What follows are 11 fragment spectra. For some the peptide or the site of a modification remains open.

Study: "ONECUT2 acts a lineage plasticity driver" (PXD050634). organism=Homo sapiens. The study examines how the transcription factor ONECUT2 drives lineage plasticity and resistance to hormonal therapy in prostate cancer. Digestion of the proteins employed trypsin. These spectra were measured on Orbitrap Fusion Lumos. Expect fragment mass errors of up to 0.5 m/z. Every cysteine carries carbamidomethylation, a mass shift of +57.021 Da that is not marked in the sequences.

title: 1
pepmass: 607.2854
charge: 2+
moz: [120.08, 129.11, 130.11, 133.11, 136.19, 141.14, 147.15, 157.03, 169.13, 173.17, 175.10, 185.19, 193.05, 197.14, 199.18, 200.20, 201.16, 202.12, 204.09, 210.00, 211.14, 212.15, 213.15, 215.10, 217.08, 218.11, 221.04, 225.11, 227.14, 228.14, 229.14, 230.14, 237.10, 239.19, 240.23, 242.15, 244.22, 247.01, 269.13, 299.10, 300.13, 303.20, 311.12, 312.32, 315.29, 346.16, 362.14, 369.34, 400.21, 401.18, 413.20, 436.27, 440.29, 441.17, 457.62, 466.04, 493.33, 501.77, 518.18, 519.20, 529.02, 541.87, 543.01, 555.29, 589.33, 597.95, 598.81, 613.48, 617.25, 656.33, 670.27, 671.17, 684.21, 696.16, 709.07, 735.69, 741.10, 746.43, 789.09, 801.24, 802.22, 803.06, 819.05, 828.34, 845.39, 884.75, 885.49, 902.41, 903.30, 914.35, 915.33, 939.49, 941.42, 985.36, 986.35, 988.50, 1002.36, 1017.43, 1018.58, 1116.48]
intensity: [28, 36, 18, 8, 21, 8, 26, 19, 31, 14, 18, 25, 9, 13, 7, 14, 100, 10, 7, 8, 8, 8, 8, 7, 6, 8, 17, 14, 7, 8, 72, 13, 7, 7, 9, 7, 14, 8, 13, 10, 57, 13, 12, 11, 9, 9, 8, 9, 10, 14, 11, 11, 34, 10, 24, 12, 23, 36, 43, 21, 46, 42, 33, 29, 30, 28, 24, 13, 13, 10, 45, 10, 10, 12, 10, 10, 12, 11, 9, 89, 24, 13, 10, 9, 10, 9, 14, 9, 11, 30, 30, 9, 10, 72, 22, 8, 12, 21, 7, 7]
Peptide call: DIALMDDHQR
Confidence: 99%
Bond coverage: 8 of 9
Protein: PR domain zinc finger protein 15 (PRDM15, P57071)
Precursor neutral mass: 1212.556 Da
Residues whose order the peaks leave open: D1-I2
Ions assigned: {"201.16": "a2", "801.24": "y6", "985.36": "y8", "229.14": "b2", "300.13": "b3", "670.27": "y5", "440.29": "y3", "914.35": "y7", "555.29": "y4", "802.22": "y6 isotope", "493.33": "y8^2", "986.35": "y8 isotope", "175.10": "y1", "401.18": "y6^2", "303.20": "y2", "413.20": "b4", "441.17": "y3 isotope", "671.17": "y5 isotope", "211.14": "b2-H2O"}

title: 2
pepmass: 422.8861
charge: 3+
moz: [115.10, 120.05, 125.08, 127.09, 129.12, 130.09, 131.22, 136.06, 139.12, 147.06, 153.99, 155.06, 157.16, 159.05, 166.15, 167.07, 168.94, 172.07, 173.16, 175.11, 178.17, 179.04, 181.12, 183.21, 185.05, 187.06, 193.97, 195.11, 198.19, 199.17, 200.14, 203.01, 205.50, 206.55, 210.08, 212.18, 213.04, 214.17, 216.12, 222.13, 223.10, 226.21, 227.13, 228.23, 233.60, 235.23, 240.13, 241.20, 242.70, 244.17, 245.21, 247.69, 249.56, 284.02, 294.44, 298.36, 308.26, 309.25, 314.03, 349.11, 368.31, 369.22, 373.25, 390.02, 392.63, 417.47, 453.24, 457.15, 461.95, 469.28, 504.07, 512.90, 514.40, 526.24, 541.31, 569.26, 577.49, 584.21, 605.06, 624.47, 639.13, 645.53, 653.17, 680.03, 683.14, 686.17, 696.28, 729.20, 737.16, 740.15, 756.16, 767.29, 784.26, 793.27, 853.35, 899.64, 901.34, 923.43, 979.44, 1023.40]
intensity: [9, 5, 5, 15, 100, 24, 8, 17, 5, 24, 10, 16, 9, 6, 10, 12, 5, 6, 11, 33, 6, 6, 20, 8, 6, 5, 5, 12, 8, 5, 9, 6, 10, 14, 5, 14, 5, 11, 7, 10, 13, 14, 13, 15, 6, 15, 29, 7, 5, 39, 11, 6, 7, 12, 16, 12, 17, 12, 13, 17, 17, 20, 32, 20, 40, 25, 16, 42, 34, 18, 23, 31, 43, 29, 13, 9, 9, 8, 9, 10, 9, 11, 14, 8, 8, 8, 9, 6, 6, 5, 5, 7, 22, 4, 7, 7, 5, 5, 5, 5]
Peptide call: [Gln->pyro-Glu]-QKNEGRPETPK
Confidence: 99%
Bond coverage: 8 of 10
Protein: Nipped-B-like protein (NIPBL, Q6KC79)
Precursor neutral mass: 1265.636 Da
Residues whose order the peaks leave open: Q1-K2, G5-R6
Ions assigned: {"129.12": "y1-H2O", "514.40": "y9^2", "457.15": "y8^2", "392.63": "y7^2", "244.17": "y2", "461.95": "b8^2", "240.13": "b2", "147.06": "y1", "784.26": "y7", "212.18": "a2", "226.21": "y2-H2O", "223.10": "b2-NH3", "222.13": "b2-H2O", "696.28": "b6", "1023.40": "b9", "793.27": "b7"}

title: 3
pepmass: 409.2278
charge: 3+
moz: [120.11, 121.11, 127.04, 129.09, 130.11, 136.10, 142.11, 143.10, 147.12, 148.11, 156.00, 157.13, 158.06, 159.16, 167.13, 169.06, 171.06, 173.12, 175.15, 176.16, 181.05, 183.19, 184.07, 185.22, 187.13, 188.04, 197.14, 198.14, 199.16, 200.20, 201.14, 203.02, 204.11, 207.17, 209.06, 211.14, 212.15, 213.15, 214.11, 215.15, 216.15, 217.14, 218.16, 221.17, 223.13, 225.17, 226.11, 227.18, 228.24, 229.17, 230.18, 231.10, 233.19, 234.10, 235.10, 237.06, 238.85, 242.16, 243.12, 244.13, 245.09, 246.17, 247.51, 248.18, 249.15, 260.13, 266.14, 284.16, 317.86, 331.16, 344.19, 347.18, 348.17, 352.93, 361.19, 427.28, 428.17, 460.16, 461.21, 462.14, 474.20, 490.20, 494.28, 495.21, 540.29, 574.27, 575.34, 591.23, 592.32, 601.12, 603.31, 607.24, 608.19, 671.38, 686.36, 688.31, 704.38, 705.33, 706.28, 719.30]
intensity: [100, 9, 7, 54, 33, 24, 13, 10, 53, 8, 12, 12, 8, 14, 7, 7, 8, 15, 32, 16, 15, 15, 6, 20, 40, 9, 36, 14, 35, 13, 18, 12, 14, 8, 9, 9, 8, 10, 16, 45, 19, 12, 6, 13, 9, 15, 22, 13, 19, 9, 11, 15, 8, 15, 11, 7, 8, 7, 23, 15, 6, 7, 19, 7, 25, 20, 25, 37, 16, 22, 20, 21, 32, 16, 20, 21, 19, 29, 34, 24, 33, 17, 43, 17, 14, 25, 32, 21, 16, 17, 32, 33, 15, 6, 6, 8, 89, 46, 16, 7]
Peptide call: QNFTQLPLHK
Confidence: 98%
Bond coverage: 6 of 9
Protein: Protein DBF4 homolog A (DBF4, Q9UBU7)
Precursor neutral mass: 1224.662 Da
Residues whose order the peaks leave open: Q1-N2, F3-Q5
Ions assigned: {"120.11": "immonium F", "129.09": "y1-H2O", "147.12": "y1", "215.15": "a2", "494.28": "y4", "284.16": "y2", "199.16": "y3^2", "607.24": "y5", "243.12": "b2", "495.21": "y4 isotope", "608.19": "y5 isotope", "540.29": "b9^2 or y9-H2O^2"}

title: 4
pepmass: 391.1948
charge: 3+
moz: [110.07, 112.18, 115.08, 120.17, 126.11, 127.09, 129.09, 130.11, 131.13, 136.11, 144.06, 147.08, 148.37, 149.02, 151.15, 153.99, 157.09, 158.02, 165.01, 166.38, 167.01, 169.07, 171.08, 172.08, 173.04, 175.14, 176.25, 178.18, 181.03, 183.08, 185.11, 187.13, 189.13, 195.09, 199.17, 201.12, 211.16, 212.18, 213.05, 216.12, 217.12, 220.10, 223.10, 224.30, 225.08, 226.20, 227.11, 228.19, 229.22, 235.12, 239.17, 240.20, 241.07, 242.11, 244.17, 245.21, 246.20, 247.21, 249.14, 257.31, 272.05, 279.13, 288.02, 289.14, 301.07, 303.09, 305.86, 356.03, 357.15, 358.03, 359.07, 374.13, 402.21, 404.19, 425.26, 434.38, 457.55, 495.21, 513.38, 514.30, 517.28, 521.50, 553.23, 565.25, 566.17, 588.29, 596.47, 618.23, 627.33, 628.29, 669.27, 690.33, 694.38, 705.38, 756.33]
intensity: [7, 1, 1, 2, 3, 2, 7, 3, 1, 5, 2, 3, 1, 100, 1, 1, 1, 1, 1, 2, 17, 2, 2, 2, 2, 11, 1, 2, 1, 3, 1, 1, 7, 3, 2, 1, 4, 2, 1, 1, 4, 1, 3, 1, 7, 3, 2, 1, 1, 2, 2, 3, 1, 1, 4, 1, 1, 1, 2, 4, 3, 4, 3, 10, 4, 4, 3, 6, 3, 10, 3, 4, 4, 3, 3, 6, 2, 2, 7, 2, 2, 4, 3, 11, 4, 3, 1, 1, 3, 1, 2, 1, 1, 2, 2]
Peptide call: QQVTGEPQER
Confidence: 60%
Not ruled out: NGDEENPLKR (10%)
Precursor neutral mass: 1170.563 Da
Ions assigned (best match): {"175.14": "y1", "358.03": "y6^2", "239.17": "b2-H2O"}

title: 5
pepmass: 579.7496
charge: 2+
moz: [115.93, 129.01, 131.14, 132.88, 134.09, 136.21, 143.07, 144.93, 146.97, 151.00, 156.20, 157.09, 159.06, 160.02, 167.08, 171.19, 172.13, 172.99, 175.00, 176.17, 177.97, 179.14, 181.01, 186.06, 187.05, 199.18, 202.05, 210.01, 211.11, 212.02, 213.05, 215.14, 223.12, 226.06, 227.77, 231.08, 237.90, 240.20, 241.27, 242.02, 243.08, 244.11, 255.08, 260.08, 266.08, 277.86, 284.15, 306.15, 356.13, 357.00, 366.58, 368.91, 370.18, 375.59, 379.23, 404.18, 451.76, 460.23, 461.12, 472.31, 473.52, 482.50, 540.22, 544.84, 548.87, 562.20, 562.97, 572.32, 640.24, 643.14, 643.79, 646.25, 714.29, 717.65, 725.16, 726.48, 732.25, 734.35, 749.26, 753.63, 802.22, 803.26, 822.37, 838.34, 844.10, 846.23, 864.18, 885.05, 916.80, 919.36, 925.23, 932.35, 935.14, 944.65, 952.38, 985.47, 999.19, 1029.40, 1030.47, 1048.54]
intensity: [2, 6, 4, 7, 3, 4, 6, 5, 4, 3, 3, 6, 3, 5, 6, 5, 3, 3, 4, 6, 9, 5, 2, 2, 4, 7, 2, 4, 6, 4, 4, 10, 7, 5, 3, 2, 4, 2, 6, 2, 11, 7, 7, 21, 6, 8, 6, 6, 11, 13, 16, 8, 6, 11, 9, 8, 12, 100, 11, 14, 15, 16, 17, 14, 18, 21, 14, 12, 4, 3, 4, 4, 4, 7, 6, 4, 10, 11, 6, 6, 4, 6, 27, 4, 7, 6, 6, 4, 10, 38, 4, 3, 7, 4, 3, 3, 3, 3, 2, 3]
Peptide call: QNYEM[Oxidation]AQMK
Confidence: 90%
Bond coverage: 2 of 8
Protein: Liprin-alpha-2 (PPFIA2, O75334)
Precursor neutral mass: 1157.485 Da
Residues whose order the peaks leave open: Q1-N2, Y3-M8
Ions assigned: {"460.23": "y4-NH3", "260.08": "y2-H2O", "461.12": "y4-NH3 isotope", "243.08": "b2", "215.14": "a2", "226.06": "b2-NH3", "136.21": "immonium Y", "146.97": "y1"}

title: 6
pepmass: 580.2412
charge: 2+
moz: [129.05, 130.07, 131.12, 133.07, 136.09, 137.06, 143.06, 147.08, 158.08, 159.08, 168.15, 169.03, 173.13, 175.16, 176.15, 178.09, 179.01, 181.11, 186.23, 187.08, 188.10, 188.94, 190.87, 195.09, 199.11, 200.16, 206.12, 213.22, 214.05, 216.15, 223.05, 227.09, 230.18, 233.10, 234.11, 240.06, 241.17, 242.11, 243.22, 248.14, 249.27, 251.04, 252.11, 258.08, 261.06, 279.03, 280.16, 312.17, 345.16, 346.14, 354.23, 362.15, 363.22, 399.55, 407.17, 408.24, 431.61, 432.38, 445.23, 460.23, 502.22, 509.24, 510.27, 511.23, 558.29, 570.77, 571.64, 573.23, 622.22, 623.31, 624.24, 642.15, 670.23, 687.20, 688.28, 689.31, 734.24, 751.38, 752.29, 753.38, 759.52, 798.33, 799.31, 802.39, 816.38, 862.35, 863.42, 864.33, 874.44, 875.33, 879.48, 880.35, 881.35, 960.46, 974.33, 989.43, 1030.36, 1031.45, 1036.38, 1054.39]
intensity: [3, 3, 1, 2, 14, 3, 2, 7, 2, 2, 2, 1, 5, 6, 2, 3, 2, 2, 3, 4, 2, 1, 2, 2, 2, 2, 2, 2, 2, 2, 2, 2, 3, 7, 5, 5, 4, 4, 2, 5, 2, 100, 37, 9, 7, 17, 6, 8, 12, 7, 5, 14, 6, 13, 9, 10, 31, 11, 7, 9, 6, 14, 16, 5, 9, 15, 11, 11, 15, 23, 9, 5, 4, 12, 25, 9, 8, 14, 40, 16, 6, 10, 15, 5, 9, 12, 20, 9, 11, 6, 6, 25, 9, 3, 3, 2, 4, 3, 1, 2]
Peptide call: YPM[Oxidation]DTQTCK
Confidence: 85%
Bond coverage: 3 of 8
Protein: Gamma-aminobutyric acid receptor subunit pi (GABRP, O00591)
Precursor neutral mass: 1158.468 Da
Residues whose order the peaks leave open: Y1-P2, D4-C8
Ions assigned: {"752.29": "y6", "753.38": "y6 isotope", "408.24": "y3 or b3", "261.06": "b2", "233.10": "a2", "147.08": "y1", "130.07": "y1-NH3", "129.05": "y1-H2O"}

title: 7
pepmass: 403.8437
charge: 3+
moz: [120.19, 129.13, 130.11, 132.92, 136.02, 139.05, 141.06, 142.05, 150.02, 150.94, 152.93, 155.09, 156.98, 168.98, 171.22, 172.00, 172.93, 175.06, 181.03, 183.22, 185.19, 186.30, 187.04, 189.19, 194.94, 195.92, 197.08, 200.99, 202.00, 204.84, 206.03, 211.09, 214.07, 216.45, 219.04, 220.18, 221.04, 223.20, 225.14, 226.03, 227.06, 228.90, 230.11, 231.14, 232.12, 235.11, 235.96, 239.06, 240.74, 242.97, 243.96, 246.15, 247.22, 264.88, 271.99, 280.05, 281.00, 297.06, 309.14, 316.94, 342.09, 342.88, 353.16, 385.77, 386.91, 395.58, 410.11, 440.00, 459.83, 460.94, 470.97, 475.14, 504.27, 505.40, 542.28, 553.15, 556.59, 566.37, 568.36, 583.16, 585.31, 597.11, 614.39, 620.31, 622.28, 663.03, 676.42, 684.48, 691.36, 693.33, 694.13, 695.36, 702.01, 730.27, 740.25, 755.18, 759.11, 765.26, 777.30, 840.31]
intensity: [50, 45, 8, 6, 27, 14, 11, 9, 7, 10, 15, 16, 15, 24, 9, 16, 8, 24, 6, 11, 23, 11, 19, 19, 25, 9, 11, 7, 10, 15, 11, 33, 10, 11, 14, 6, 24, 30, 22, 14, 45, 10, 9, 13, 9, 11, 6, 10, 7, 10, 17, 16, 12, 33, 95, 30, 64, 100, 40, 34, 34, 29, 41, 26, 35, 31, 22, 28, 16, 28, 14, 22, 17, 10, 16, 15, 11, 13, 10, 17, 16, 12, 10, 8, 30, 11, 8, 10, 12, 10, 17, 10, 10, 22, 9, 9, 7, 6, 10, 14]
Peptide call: QYYYSADGSR
Confidence: 90%
Bond coverage: 5 of 9
Protein: Rho GTPase-activating protein 12 (ARHGAP12, Q8IWW6)
Precursor neutral mass: 1208.509 Da
Residues whose order the peaks leave open: Q1-Y2, A6-S9
Ions assigned: {"297.06": "y6^2", "353.16": "b5^2", "136.02": "immonium Y", "175.06": "y1", "459.83": "y8^2", "755.18": "y7"}

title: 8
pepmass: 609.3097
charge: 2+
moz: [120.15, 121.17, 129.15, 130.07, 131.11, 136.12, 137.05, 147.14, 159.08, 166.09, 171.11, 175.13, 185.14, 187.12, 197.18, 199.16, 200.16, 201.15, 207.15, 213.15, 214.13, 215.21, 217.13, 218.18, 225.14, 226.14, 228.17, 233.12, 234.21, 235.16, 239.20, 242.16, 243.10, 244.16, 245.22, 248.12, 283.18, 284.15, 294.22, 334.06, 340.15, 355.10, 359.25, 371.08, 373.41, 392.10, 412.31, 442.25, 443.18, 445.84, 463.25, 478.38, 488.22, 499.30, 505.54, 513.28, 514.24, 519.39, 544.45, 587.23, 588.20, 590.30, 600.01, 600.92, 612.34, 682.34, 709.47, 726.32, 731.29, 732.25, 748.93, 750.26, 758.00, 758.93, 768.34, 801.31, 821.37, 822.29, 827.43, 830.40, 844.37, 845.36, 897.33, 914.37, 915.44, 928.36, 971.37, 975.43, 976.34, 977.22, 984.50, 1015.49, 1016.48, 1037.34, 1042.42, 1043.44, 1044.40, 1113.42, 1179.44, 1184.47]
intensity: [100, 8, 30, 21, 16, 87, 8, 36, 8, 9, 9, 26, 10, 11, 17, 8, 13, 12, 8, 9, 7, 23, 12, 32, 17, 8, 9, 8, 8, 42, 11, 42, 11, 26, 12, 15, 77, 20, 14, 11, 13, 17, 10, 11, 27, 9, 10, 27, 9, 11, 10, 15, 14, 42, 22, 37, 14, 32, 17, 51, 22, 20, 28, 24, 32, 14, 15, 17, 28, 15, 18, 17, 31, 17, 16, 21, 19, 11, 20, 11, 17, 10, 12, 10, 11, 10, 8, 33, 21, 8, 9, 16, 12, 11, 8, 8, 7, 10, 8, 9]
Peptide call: KDEEDNLAKR
Confidence: 90%
Bond coverage: 5 of 9
Protein: Protein Jade-1 (JADE1, Q6IE81)
Precursor neutral mass: 1216.605 Da
Residues whose order the peaks leave open: K1-D2, E3-N6
Ions assigned: {"731.29": "b6", "175.13": "y1", "244.16": "b2", "827.43": "y7-H2O or b7-NH3", "844.37": "b7", "355.10": "b3-H2O", "732.25": "b6 isotope", "897.33": "b8-H2O", "915.44": "b8", "845.36": "b7 isotope", "1043.44": "b9"}

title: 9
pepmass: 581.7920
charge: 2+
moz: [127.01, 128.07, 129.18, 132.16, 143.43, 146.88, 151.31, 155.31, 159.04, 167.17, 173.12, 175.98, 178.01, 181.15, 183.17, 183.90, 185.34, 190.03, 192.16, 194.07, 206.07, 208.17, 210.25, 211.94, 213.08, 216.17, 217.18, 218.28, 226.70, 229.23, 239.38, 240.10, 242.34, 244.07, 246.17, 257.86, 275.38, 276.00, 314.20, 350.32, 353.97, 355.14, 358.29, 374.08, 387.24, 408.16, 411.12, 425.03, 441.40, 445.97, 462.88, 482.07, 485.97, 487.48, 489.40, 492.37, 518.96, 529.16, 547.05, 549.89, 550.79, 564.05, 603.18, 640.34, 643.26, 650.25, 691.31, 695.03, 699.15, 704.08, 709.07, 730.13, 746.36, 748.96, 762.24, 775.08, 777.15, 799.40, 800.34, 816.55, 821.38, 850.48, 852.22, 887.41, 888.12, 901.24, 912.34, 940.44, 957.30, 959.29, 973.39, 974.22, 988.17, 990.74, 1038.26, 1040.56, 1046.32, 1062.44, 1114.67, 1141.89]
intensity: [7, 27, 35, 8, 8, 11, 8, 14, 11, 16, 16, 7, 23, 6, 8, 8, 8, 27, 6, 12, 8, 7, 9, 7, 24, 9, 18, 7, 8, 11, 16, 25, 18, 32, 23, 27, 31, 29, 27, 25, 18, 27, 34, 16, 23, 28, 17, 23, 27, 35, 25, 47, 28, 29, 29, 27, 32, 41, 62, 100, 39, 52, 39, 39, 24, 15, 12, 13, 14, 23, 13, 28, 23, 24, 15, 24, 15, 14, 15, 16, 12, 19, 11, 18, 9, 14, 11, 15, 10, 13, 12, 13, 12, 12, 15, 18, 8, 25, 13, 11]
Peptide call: [Acetyl]-M[Oxidation]DKNELVQK
Confidence: 40%
Precursor neutral mass: 1161.569 Da
Ions assigned: {"547.05": "b4", "529.16": "b4-H2O", "129.18": "y1-H2O", "244.07": "y4^2", "275.38": "y2", "487.48": "y4 or y8^2", "190.03": "b1", "374.08": "y3", "973.39": "y8"}

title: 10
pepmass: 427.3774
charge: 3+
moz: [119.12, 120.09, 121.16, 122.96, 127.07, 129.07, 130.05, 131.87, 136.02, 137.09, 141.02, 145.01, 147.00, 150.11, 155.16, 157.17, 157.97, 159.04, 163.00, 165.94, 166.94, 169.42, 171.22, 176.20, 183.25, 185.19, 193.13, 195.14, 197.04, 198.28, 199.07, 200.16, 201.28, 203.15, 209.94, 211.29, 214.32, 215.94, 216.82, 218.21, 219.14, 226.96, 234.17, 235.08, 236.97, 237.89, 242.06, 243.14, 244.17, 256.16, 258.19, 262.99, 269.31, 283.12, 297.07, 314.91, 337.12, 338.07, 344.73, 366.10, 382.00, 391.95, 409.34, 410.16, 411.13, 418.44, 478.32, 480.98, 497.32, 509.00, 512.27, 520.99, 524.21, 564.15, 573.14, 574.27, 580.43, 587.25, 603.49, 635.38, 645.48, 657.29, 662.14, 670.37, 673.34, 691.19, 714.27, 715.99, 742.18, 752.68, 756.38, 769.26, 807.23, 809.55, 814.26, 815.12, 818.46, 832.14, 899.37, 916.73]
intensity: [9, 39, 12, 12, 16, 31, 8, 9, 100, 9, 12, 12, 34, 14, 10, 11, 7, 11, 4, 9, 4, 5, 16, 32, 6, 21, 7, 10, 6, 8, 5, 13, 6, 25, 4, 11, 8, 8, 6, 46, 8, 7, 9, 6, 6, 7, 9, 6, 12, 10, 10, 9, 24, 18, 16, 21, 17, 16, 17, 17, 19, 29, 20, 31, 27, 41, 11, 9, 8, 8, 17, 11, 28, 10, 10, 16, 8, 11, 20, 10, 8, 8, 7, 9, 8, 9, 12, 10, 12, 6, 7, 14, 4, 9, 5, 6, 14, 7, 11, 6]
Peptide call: no reliable match
Precursor neutral mass: 1279.110 Da

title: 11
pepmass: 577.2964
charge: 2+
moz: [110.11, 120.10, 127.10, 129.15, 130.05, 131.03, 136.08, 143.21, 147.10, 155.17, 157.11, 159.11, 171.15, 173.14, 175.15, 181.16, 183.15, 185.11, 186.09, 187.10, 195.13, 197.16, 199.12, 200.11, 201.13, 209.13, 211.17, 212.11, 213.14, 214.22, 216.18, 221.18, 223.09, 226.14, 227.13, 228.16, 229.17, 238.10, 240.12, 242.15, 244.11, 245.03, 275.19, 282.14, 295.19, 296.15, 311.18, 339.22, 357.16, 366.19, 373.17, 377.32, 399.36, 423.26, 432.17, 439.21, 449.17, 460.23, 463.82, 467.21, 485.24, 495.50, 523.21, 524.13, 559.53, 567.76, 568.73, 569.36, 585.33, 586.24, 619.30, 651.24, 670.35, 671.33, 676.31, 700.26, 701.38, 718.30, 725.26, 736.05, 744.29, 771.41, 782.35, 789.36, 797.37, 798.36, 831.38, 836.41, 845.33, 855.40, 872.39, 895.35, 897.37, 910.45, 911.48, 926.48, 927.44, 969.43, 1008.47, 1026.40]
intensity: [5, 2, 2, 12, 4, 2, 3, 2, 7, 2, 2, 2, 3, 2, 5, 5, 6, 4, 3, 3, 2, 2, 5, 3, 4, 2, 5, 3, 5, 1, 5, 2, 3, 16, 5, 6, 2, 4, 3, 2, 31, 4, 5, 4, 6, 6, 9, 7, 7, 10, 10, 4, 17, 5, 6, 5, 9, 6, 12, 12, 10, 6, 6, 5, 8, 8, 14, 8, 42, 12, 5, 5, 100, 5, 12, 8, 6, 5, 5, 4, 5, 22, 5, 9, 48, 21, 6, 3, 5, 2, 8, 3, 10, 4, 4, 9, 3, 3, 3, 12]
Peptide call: ENLPDPNVQK
Confidence: 85%
Bond coverage: 6 of 9
Protein: PR domain zinc finger protein 15 (PRDM15, P57071)
Precursor neutral mass: 1152.578 Da
Residues whose order the peaks leave open: E1-N2, P6-V8
Ions assigned: {"797.37": "y7", "585.33": "y5", "244.11": "b2", "798.36": "y7 isotope", "399.36": "y7^2", "226.14": "b2-H2O", "129.15": "y1-H2O", "586.24": "y5 isotope", "700.26": "y6", "569.36": "b5", "339.22": "b3-H2O", "147.10": "y1", "216.18": "a2", "275.19": "y2", "910.45": "y8"}